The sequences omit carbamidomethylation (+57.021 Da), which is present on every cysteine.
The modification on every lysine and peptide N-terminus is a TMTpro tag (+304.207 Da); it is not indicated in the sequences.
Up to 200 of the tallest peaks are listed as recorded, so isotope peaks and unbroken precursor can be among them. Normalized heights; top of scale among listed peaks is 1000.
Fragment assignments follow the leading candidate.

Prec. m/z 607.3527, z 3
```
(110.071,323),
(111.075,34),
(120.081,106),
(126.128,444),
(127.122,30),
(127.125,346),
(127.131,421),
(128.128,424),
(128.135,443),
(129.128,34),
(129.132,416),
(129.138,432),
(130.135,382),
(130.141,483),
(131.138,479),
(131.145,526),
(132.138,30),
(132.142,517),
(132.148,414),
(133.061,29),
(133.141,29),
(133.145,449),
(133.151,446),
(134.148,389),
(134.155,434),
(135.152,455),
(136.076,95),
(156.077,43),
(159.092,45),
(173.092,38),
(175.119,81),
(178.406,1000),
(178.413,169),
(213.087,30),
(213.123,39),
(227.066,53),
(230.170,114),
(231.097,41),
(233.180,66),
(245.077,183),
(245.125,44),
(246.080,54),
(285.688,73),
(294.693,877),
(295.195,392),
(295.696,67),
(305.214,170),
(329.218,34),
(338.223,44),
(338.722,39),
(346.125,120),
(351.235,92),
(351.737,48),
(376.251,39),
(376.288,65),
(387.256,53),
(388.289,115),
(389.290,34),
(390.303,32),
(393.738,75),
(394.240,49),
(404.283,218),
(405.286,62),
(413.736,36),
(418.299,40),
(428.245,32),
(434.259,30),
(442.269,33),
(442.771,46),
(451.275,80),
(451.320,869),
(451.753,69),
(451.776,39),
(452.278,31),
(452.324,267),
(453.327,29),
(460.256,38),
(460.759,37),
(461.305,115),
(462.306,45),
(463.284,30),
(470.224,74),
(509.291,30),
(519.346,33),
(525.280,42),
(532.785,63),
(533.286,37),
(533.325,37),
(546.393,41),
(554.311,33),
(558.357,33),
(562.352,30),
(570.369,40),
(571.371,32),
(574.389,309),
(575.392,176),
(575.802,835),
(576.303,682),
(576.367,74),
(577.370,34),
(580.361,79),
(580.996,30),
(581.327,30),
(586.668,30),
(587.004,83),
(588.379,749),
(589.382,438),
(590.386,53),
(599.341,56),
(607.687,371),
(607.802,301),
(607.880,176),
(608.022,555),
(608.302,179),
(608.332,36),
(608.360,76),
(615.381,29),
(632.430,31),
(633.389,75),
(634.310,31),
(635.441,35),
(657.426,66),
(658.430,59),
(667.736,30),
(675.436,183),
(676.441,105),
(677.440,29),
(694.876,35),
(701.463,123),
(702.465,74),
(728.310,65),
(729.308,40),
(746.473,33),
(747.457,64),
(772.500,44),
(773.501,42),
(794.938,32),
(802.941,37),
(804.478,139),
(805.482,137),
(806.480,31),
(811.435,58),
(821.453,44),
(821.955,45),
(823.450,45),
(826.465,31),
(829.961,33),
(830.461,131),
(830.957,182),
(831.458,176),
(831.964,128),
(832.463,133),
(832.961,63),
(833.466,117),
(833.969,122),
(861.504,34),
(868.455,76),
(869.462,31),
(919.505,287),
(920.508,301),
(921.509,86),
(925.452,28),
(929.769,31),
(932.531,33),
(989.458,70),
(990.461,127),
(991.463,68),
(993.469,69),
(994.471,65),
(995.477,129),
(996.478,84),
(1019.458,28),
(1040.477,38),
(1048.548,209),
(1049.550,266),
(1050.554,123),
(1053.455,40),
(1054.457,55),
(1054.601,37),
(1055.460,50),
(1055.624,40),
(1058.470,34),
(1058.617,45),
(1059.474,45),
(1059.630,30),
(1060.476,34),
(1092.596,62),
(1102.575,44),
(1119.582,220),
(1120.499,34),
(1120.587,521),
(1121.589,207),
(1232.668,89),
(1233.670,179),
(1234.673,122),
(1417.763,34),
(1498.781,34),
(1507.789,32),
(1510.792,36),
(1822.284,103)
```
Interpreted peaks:
* 451.320 = y1 +K
* 588.379 = y2 +H
* 294.693 = y2(2+)
* 701.463 = y3 +I
* 351.235 = y3(2+)
* 772.500 = y4 +A
* 451.275 = y5(2+) +E
* 404.283 = b1 +V
* 461.305 = b2 +G
* 574.389 = b3 +L
* 675.436 = b4 +T
* 804.478 = b5 +E
* 919.505 = b6 +D
* 1048.548 = b7 +E
* 1119.582 = b8 +A
* 1232.668 = b9 +I
* 570.369 = y2-H2O
* 442.269 = y5-H2O(2+)
* 657.426 = b4-H2O
* 376.288 = a1
* 546.393 = a3
* 346.125 = int TED
* 110.071 = immonium H
* 305.214 = intact tag
* 126.128 = tag reporter
* 127.122 = tag reporter
* 127.125 = tag reporter
* 127.131 = tag reporter
* 128.128 = tag reporter
* 128.135 = tag reporter
* 129.128 = tag reporter
* 129.132 = tag reporter
* 129.138 = tag reporter
* 130.135 = tag reporter
* 130.141 = tag reporter
* 131.138 = tag reporter
* 131.145 = tag reporter
* 132.138 = tag reporter
* 132.142 = tag reporter
* 132.148 = tag reporter
* 133.141 = tag reporter
* 133.145 = tag reporter
* 133.151 = tag reporter
* 134.148 = tag reporter
* 134.155 = tag reporter
* 135.152 = tag reporter
* 111.075 = immonium H isotope
* 295.195 = y2(2+) isotope
* 295.696 = y2(2+) 2nd isotope
* 351.737 = y3(2+) isotope
* 405.286 = b1 isotope
* 451.776 = y5(2+) isotope
* 452.278 = y5(2+) 2nd isotope
* 462.306 = b2 isotope
* 575.392 = b3 isotope
* 589.382 = y2 isotope
* 590.386 = y2 2nd isotope
* 676.441 = b4 isotope
* 677.440 = b4 2nd isotope
* 702.465 = y3 isotope
* 773.501 = y4 isotope
* 805.482 = b5 isotope
* 806.480 = b5 2nd isotope
* 920.508 = b6 isotope
* 921.509 = b6 2nd isotope
* 1049.550 = b7 isotope
* 1050.554 = b7 2nd isotope
Best candidate: VGLTEDEAIHK
Certainty: 99%
Next best: none found
Mods: only the fixed ones; Chemical formula: C68[13C]14H136N16[15N]4O25; Calculated monoisotopic mass: 1819.0337 Da; Mass error: +1.4 ppm; Intensity explained: 57%; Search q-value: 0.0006; Protein's organism: Homo sapiens; Termini: one end was not made by the enzyme

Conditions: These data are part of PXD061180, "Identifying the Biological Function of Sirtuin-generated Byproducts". Derived from Homo sapiens. Recorded for this sample: strain: HCT116; material: cell lysate; extract: soluble fraction after 48-58 °C heat gradient; multiplexed treatments: water control, O-acetyl-ADP-ribose, ADP-ribose, nicotinamide, NAD, AMP (1 mM each). The digest was prepared with trypsin. Instrument: Orbitrap Fusion Lumos, HCD.